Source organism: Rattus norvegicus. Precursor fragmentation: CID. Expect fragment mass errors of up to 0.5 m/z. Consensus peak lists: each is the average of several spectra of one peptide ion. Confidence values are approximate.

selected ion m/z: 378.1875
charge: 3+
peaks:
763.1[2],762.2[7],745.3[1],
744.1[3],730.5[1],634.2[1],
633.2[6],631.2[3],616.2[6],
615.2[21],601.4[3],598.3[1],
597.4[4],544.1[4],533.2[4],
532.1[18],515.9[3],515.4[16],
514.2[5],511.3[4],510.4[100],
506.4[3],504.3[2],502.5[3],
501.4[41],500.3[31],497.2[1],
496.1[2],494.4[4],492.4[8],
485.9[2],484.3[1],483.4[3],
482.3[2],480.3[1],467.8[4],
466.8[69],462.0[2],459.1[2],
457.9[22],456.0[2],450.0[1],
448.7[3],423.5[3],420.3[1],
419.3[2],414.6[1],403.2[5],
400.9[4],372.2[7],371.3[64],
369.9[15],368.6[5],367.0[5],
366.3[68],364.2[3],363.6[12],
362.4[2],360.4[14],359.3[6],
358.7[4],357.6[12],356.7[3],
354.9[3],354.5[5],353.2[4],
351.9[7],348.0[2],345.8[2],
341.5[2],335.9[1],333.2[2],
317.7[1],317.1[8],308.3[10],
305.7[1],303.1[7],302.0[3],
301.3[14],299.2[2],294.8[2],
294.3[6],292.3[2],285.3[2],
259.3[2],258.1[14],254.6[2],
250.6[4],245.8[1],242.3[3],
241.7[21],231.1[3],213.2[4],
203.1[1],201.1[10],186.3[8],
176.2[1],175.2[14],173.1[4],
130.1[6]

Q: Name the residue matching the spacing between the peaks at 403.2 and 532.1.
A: Gap 128.9: glutamate (E), residue mass 129.0.

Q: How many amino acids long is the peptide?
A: 9 residues.

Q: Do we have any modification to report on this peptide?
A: Nope.

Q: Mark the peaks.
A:
175.2  y1
241.7  b4-H2O^2
258.1  b2
301.3  b5^2
308.3  y5-H2O^2
371.3  b3
372.2  b3+i
403.2  y3
500.3  b4
515.4  y4-NH3
532.1  y4
533.2  y4+i
601.4  b5

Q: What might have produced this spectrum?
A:
  QELETELDR - 99%

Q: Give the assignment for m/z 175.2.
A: The ion at m/z 175.2 is y1, corresponding to the last residue (R), charge 1+.

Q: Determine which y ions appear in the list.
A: y1, y3 and y4.

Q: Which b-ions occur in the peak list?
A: b2, b3, b4 and b5.

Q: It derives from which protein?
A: Golgin subfamily A member 5 (Golga5, Q3ZU82), residues 526 to 534.